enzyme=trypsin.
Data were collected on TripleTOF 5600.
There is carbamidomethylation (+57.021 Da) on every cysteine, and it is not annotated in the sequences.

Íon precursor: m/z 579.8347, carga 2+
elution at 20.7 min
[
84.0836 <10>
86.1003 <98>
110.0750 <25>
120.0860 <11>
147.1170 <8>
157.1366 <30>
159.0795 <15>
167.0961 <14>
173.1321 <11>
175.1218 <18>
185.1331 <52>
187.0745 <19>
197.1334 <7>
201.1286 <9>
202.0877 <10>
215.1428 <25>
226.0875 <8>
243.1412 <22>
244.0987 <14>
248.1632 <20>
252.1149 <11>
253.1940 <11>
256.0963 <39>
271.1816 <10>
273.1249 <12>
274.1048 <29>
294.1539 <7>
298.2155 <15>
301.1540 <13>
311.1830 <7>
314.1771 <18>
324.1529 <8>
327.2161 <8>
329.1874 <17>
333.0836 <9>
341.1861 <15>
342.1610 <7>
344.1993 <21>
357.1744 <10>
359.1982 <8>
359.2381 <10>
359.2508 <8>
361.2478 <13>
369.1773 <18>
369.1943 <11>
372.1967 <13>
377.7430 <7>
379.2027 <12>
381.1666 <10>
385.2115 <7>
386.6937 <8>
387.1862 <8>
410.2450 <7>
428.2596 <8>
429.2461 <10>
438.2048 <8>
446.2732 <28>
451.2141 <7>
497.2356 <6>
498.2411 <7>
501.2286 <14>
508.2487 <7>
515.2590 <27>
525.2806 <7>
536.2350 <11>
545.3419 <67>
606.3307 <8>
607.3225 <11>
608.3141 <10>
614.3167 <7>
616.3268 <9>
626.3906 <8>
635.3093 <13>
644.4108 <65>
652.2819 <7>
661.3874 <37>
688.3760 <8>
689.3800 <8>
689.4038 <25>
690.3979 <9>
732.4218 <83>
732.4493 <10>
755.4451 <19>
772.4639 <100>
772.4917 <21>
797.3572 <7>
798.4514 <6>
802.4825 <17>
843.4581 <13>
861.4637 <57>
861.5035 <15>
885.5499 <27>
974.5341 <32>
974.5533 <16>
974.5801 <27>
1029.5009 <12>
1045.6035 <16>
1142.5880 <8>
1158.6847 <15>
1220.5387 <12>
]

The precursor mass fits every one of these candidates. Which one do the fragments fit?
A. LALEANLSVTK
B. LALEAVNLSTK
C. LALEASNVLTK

Chosen: C (LALEASNVLTK).

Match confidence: good, 90%
Explained peaks: y1 (147.1170) | a2 (157.1366) | b2 (185.1331) | y2 (248.1632) | b3 (298.2155) | y3 (361.2478) | y6 (661.3874) | y7 (732.4218) | b8 (798.4514) | y8-H2O (843.4581) | y8 (861.4637) | y9 (974.5533) | y10 (1045.6035) | p (1158.6847)